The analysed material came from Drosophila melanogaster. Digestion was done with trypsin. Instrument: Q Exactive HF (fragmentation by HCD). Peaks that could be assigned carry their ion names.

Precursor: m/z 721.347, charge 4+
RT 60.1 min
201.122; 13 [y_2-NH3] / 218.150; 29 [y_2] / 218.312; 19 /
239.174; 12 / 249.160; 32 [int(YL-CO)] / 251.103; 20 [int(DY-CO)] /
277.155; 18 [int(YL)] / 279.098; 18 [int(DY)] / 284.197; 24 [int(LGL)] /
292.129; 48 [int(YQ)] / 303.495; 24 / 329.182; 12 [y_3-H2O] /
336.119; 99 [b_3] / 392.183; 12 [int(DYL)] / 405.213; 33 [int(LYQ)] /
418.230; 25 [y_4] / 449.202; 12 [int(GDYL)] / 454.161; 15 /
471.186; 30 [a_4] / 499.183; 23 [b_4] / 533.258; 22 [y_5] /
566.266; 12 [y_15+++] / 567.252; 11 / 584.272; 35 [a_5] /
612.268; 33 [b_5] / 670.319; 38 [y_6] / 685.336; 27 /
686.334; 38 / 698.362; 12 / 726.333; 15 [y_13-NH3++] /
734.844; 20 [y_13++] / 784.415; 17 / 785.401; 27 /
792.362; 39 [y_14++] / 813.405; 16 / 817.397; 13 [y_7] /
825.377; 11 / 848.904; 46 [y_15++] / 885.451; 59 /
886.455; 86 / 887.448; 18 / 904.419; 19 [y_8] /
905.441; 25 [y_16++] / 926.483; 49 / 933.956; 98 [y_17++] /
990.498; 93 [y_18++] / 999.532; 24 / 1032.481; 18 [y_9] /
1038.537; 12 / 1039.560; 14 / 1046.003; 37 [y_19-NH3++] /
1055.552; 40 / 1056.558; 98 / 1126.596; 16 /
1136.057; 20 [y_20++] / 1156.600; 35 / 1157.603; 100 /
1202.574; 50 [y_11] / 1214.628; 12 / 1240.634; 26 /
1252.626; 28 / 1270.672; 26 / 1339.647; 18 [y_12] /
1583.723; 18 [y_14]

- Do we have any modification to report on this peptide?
  The answer is no.

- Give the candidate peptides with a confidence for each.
  #1 YGDYLYQLGLIDEHGLQSFHDAEAK: 99%

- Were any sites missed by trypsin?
  None.

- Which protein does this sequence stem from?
  Carboxypeptidase (anon-WO02059370.13, Q9VDT5), residues 263 to 287.

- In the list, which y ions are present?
  y2, y4, y5, y6, y7, y8, y9, y11, y12, y13, y14, y15, y16, y17, y18 and y20.